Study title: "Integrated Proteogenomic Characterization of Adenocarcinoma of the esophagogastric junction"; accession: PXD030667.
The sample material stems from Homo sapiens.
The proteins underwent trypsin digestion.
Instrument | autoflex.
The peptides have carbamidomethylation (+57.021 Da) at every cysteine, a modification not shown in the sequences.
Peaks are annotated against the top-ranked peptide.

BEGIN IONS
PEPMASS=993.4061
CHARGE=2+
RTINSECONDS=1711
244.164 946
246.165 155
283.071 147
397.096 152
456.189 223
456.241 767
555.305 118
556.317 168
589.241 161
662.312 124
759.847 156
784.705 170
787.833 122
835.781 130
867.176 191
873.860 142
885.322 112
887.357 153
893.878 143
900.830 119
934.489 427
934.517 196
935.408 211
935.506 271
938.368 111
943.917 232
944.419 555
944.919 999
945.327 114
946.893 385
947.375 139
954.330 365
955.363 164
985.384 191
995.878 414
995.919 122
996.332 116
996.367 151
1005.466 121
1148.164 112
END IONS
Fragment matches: 244.16 -> y2, 456.24 -> y4, 555.31 -> y5, 759.85 -> y14-H3PO4++, 885.32 -> b7, 934.49 -> y9, 944.42 -> prec-H3PO4++, 944.92 -> prec-H3PO4++ iso1, 954.33 -> b8-H3PO4
Top candidate: (pyro)-QEEEDRDS(ph)PGPQVPDPK
Conf.: 0.90
PTMs: cyclisation to pyroglutamate on the N-terminus and phosphorylation on S8; Monoisotopic mass: 1984.8051 Da; Mass error: -3.8 ppm; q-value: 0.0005; Source protein: Pleckstrin homology-like domain family B member 3 (PHLDB3, Q6NSJ2); Observed mass: 1984.798 Da; Residues the ladder does not order: Q1-D7, P9-Q12, P14-D15, P16-K17